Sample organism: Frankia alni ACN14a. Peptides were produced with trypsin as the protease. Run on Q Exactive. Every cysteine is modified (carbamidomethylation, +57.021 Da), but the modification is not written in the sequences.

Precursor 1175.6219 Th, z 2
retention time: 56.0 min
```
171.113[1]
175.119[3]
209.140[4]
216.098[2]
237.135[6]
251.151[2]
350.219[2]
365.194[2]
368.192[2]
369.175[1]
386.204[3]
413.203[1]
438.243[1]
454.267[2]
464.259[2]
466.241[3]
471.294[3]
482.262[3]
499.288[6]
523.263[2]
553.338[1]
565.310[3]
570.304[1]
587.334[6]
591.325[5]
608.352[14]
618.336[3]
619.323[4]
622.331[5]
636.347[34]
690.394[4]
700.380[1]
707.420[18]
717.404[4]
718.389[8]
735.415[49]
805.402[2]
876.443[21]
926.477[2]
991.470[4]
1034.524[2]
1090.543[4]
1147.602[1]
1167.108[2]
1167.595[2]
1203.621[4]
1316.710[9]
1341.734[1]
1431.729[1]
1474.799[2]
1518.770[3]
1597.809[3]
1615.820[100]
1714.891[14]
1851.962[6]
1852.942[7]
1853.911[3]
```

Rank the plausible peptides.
{"GITNLHVPSDIIVDASMPAMIR": 0.99}

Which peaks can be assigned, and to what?
175.119 y(1) | 587.334 y(5) | 805.402 y(7) | 876.443 y(8) | 991.470 y(9) | 1090.543 y(10) | 1203.621 y(11) | 1316.710 y(12) | 1431.729 y(13) | 1518.770 y(14) | 1615.820 y(15) | 1714.891 y(16) | 1851.962 y(17) | 926.477 y(17) 2+ | 171.113 b(2) | 386.204 b(4) | 499.288 b(5) | 636.347 b(6) | 735.415 b(7) | 1034.524 b(10) | 1147.602 b(11) | 1474.799 b(14) | 570.304 y(5)-NH3 | 1597.809 y(15)-H2O | 368.192 b(4)-H2O | 369.175 b(4)-NH3 | 482.262 b(5)-NH3 | 618.336 b(6)-H2O | 619.323 b(6)-NH3 | 717.404 b(7)-H2O | 718.389 b(7)-NH3 | 471.294 a(5) | 608.352 a(6) | 707.420 a(7) | 1167.108 precursor-NH3 2+ | 209.140 HV-CO internal | 216.098 TN internal | 237.135 HV internal | 251.151 LH internal | 350.219 LHV internal | 365.194 NLH internal | 413.203 PSDI internal | 464.259 NLHV internal | 466.241 TNLH internal